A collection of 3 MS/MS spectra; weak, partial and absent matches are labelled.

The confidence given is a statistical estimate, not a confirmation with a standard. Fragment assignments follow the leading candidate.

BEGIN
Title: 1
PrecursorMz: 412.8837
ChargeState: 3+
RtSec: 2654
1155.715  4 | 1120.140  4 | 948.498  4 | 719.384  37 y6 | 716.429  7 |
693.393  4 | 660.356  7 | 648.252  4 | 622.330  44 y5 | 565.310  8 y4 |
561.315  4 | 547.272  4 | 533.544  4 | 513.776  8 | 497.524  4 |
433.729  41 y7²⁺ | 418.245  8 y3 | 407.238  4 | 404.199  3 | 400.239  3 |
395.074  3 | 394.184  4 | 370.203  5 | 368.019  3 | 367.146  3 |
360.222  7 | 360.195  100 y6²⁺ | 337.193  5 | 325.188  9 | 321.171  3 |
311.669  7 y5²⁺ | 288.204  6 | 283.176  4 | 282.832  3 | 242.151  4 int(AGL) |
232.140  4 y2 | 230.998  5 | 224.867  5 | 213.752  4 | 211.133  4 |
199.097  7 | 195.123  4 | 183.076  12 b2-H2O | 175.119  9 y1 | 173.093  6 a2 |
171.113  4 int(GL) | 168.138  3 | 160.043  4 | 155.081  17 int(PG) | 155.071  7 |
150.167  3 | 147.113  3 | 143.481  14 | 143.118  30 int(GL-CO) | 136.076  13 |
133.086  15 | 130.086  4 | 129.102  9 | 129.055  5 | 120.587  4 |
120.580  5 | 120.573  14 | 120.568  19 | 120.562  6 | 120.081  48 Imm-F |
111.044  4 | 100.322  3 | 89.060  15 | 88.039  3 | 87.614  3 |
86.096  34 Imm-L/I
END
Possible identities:
- EAGLFPGFK[Carboxymethyl]GR (75%)

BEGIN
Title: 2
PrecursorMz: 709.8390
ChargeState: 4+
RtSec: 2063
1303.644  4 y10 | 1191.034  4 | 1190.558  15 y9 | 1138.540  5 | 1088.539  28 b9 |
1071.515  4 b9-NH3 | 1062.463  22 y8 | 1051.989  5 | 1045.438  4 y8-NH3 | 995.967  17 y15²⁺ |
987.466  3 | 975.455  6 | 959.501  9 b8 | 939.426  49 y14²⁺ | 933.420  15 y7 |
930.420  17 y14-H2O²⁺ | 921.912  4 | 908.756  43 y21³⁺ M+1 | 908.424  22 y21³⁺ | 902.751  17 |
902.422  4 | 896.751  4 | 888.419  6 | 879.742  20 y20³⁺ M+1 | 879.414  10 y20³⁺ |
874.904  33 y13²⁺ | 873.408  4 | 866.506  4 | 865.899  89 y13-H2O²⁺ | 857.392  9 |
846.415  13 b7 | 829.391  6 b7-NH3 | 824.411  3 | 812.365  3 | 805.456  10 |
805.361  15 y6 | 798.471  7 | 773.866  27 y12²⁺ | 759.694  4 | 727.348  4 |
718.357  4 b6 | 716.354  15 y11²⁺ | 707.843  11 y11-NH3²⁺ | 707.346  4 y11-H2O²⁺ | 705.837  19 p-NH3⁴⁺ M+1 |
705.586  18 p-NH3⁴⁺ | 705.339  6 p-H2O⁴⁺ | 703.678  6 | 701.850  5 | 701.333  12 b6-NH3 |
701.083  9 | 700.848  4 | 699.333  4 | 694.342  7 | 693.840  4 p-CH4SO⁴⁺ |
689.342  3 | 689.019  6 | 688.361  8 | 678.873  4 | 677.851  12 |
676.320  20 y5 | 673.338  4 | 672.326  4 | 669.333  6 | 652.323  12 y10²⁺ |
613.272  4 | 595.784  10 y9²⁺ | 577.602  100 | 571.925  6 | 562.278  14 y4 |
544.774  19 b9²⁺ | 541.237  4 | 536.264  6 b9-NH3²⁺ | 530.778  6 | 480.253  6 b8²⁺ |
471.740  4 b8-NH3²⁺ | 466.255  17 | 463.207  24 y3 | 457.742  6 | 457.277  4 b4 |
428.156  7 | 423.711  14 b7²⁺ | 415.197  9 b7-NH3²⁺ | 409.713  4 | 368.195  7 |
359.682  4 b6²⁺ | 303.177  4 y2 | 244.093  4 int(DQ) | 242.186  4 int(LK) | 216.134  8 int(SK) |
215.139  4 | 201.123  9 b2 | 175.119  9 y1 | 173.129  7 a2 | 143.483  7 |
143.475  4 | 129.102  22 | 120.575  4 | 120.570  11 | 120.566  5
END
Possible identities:
- ISKQNM[Oxidation]QLEW[Oxidation]DQLKEQENVC[Carbamidomethyl]QR (90%)
Mods: oxidation on M6, oxidation on W10 and carbamidomethylation on C20
Formula: C117H190N36O42S2
Precursor error: -0.4 ppm
Protein match: Chromosome condensation protein dpy-27 (dpy-27, P48996)

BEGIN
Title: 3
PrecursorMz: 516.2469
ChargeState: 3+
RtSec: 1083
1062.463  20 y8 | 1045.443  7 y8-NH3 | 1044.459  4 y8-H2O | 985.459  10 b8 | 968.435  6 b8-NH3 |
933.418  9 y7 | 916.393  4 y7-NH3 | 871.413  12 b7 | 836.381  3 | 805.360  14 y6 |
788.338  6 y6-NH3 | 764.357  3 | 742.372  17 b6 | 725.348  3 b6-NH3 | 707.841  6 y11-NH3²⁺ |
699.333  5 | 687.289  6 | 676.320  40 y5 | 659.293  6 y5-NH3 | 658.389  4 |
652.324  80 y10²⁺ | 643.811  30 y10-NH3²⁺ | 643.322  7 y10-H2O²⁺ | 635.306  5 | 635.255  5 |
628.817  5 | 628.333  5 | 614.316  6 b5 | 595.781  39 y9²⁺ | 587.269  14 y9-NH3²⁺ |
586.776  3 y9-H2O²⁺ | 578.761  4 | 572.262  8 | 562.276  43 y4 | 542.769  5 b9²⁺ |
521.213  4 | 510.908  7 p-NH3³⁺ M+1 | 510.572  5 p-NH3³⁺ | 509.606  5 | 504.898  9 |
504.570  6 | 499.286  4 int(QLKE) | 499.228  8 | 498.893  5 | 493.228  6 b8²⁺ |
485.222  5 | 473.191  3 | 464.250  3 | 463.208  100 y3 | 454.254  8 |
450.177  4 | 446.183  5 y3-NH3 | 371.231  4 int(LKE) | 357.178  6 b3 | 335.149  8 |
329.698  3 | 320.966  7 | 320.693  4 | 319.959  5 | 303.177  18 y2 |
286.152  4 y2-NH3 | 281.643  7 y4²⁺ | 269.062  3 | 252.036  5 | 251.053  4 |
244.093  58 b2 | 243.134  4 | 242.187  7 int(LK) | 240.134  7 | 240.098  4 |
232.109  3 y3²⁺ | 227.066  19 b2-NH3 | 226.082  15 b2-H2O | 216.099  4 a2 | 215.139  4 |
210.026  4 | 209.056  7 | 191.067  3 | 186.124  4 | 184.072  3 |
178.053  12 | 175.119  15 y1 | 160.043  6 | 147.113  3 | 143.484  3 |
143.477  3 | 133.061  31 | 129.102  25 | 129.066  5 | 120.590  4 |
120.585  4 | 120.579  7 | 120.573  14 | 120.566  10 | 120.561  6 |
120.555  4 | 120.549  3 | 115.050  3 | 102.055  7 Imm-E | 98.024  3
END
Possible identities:
- DQLKEQENVC[Carbamidomethyl]QR (99%)
Mods: carbamidomethylation on C10
Formula: C61H103N21O24S
Precursor error: -1.1 ppm
Protein match: Chromosome condensation protein dpy-27 (dpy-27, P48996)

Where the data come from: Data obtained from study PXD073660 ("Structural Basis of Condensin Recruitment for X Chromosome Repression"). organism=Caenorhabditis elegans. The study asks how the C. elegans dosage compensation condensin IDC is recruited to the X chromosomes and identifies SDC-3 as an adaptor binding the DPY-27 elbow. Purified recombinant condensin IDC subcomplexes and SDC-3 fragments were cross-linked with BS3 and analysed by cross-linking mass spectrometry to support cryo-EM structural modelling. Recombinant proteins cross-linked with 0.5 mM BS3, cross-linked bands excised from SDS-PAGE, in-gel trypsin digest; Vanquish Neo with 50 cm µPAC Neo column, 60 min gradient; Orbitrap Ascend DDA, stepped HCD. Protein cleavage by trypsin. The data come from Orbitrap Ascend.